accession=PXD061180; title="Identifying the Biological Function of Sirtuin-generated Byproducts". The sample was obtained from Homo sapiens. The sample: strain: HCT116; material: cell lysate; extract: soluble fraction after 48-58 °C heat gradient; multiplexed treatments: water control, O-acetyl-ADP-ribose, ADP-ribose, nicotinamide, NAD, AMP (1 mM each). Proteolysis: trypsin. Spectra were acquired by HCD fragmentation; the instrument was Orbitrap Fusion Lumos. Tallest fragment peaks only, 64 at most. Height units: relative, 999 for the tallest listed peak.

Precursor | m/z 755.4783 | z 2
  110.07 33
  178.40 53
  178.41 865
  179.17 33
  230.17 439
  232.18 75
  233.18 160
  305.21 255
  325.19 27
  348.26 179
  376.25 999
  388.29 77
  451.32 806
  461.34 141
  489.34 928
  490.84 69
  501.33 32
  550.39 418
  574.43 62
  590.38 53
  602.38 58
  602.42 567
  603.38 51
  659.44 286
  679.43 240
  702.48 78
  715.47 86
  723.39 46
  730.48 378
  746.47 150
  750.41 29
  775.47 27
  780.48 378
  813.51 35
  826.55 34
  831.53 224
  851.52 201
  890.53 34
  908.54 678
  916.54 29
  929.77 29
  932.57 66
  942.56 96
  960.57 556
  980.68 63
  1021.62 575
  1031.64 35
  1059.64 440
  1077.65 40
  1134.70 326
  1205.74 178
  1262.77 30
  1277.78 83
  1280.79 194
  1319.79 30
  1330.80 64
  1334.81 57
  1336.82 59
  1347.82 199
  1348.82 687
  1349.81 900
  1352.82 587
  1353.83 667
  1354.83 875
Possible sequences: {"[TMTpro]-AILGATEVK[TMTpro]": "99%"}
Mods: a TMTpro tag on the N-terminus and a TMTpro tag on K9
Calculated mass: 1508.9423 Da
Error: -0.2 ppm
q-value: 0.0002
From protein: Plasma alpha-L-fucosidase (FUCA2, Q9BTY2)
Protein positions: 415-423
Measured neutral mass: 1508.942 Da
Interpreted peaks: 451.32 = y1+; 550.39 = y2+; 679.43 = y3+; 780.48 = y4+; 851.52 = y5+; 908.54 = y6+; 1021.62 = y7+; 1134.70 = y8+; 376.25 = b1+; 489.34 = b2+; 602.42 = b3+; 659.44 = b4+; 730.48 = b5+; 831.53 = b6+; 960.57 = b7+; 1059.64 = b8+; 890.53 = y6-H2O+; 813.51 = b6-H2O+; 942.56 = b7-H2O+; 348.26 = a1+; 461.34 = a2+; 574.43 = a3+; 702.48 = a5+; 932.57 = a7+; 1031.64 = a8+; 746.47 = precursor-H2O++; 305.21 = intact tag